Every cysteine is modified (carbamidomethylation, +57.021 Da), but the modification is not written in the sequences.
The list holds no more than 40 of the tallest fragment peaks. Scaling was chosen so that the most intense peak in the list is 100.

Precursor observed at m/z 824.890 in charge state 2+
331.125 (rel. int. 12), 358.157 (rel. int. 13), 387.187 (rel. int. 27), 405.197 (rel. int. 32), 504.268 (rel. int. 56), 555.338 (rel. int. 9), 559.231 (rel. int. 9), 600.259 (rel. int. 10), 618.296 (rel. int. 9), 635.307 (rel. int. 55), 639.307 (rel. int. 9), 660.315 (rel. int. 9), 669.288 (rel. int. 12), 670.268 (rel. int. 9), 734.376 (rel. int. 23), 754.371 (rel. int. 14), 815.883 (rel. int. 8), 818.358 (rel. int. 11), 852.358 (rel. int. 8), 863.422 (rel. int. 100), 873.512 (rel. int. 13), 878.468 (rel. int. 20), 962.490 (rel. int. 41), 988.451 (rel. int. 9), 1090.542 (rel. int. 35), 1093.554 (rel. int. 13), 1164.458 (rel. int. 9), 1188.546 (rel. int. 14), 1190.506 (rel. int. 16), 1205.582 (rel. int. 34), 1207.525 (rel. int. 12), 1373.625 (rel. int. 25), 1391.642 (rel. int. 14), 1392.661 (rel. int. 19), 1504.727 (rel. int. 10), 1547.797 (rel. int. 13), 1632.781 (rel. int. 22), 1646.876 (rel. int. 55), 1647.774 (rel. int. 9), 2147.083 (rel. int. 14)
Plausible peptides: {"GSIGEN(deam)QVEVMVEEK": "98%"}
Explained intensity: 61%
Bond coverage: 11 of 14
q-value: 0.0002
Source protein: Caldesmon (CALD1, Q05682)
Location: 201-215
Protein's organism: Homo sapiens
Observed mass: 1647.765 Da
Residues the ladder does not order: G1-S2, G4-E5, E14-K15
Peaks accounted for:
  405.197 y3
  504.268 y4
  635.307 y5
  734.376 y6
  863.422 y7
  962.490 y8
  1090.542 y9
  1205.582 y10
  1391.642 y12
  1504.727 y13
  559.231 b6
  1373.625 b13
  387.187 y3-H2O
  1188.546 y10-NH3
  669.288 b7-H2O
  670.268 b7-NH3
  815.883 p-H2O 2+

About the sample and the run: The sample derives from Homo sapiens. The peptides come from proteins digested with trypsin. Data acquired on timsTOF Pro. These are deconvoluted peaks, so an ion of higher charge, the precursor included, can appear at its 1+ m/z.